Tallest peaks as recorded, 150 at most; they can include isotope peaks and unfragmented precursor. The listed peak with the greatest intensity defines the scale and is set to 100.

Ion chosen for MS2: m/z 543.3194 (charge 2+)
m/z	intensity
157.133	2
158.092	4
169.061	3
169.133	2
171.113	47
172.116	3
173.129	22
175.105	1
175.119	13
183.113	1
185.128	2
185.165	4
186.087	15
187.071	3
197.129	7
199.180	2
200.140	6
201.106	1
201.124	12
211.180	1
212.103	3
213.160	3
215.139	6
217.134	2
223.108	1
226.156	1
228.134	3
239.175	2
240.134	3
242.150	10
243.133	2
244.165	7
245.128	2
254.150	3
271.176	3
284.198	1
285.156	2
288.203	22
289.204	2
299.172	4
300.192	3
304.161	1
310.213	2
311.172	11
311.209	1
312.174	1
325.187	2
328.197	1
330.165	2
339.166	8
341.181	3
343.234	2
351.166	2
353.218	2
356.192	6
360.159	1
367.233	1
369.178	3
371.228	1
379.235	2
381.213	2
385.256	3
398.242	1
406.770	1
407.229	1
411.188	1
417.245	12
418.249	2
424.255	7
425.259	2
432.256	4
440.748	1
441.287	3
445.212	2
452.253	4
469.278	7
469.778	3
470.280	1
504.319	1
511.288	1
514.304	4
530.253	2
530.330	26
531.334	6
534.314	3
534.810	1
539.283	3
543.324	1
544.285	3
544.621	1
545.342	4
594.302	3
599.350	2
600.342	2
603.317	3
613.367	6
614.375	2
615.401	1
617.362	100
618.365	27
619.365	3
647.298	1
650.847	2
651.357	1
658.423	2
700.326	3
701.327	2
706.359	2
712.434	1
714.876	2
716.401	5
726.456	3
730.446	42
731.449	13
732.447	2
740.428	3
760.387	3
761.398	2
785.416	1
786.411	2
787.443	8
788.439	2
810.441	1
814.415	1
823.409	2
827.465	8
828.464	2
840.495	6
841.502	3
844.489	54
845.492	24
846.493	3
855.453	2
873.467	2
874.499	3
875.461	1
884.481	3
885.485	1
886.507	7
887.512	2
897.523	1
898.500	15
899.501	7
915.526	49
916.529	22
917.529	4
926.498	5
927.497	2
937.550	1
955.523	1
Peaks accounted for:
* 175.119 = y1
* 288.203 = y2
* 417.245 = y3
* 530.330 = y4
* 617.362 = y5
* 730.446 = y6
* 844.489 = y7
* 915.526 = y8
* 171.113 = b2
* 242.150 = b3
* 356.192 = b4
* 469.278 = b5
* 158.092 = y1-NH3
* 271.176 = y2-NH3
* 599.350 = y5-H2O
* 712.434 = y6-H2O
* 827.465 = y7-NH3
* 897.523 = y8-H2O
* 898.500 = y8-NH3
* 339.166 = b4-NH3
* 452.253 = b5-NH3
* 539.283 = b6-NH3
* 328.197 = a4
* 534.314 = precursor-H2O^2
* 157.133 = int LA-CO
* 173.129 = int LS-CO
* 183.113 = int LS-H2O
* 185.128 = int LA
* 186.087 = int AN
* 200.140 = int NL-CO
* 201.124 = int LS
* 215.139 = int LE-CO
* 228.134 = int NL
* 243.133 = int LE
* 299.172 = int LAN
* 330.165 = int SLE
* 172.116 = b2 isotope
* 289.204 = y2 isotope
* 418.249 = y3 isotope
* 470.280 = b5 isotope
* 531.334 = y4 isotope
* 618.365 = y5 isotope
* 619.365 = y5 2nd isotope
* 731.449 = y6 isotope
* 732.447 = y6 2nd isotope
* 828.464 = y7-NH3 isotope
* 845.492 = y7 isotope
* 846.493 = y7 2nd isotope
* 899.501 = y8-NH3 isotope
* 916.529 = y8 isotope
* 917.529 = y8 2nd isotope
Candidate: GLANLSLELR, very strong
Mods: none
Molecular formula: C47H84N14O15
Mass error: +0.2 ppm
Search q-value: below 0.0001
Source protein: 6,7-dimethyl-8-ribityllumazine synthase (ribH, O66529)
Precursor neutral mass: 1084.624 Da
Residues whose order the peaks leave open: G1-L2

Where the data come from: The sample was sourced from Aquifex aeolicus. Sample details: strain: VF5; material: cells; medium: SME mineral medium with thiosulfate under H2/CO2; time: late exponential phase; extract: total protein extract (5% SDS), S-Trap digestion. The proteins had been digested by trypsin. The mass spectrometer used was Q Exactive, with HCD as the fragmentation method.